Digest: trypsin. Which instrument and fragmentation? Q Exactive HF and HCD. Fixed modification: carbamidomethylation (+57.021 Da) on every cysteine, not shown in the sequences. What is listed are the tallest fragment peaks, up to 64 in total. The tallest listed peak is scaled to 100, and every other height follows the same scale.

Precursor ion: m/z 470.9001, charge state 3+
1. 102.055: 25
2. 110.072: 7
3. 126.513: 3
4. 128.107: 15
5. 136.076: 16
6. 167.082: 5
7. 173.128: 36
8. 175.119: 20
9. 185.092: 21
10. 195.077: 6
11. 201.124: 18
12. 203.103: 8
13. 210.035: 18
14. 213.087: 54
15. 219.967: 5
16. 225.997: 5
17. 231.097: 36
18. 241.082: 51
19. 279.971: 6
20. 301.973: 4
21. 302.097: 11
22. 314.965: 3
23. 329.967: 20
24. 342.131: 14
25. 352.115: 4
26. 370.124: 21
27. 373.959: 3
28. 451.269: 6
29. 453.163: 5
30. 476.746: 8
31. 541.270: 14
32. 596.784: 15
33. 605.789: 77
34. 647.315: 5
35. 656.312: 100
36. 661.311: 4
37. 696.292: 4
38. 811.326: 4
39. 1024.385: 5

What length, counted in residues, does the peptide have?
Length: 11 residues.

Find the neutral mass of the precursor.
Neutral mass = 3 × (m/z − 1.00728) = 1409.678 Da.

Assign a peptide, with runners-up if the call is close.
VTEEERSEYLR
Match confidence: secure, 99%

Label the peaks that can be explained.
175.119  y1
451.269  y3
476.746  y7++
541.270  y8++
605.789  y9++
656.312  y10++
201.124  b2
596.784  y9-H2O++
647.315  y10-H2O++
173.128  a2
203.103  internal-TE-CO
213.087  internal-TE-H2O
231.097  internal-TE
102.055  imm(E)
136.076  imm(Y)

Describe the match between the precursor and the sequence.
Taking 470.9002 as the calculated m/z, the error equals -0.1 ppm.

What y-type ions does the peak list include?
y1, y3, y7, y8, y9 and y10.